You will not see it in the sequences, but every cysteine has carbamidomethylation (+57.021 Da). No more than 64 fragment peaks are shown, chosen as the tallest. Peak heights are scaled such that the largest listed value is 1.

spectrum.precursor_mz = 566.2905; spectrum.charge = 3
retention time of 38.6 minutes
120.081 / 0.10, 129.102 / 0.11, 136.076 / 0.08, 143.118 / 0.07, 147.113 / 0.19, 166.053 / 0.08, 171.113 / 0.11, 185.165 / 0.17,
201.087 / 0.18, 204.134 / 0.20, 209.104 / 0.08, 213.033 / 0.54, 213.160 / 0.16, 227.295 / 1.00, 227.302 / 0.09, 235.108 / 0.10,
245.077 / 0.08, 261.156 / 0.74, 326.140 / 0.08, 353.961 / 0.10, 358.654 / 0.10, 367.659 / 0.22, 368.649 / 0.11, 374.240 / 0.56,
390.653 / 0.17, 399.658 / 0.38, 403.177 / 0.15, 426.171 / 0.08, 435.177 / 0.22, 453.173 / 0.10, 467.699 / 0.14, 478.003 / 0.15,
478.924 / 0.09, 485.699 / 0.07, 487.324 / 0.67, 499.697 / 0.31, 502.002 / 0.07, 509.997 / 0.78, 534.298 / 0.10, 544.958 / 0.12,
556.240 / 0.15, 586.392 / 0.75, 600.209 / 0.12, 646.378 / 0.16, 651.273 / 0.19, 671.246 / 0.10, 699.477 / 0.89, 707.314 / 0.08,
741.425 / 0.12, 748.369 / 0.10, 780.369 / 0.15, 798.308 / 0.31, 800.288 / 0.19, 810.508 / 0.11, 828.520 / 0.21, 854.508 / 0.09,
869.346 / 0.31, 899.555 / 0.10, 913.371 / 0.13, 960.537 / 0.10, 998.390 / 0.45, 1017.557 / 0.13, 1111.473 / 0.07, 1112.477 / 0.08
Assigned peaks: none made
Ranked matches: no confident match
Measured neutral mass: 1695.850 Da

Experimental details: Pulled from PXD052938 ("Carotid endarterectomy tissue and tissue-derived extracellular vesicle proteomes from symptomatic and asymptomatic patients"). Organism: Homo sapiens. The digest was prepared with trypsin. Measured on Orbitrap Exploris 480 (HCD).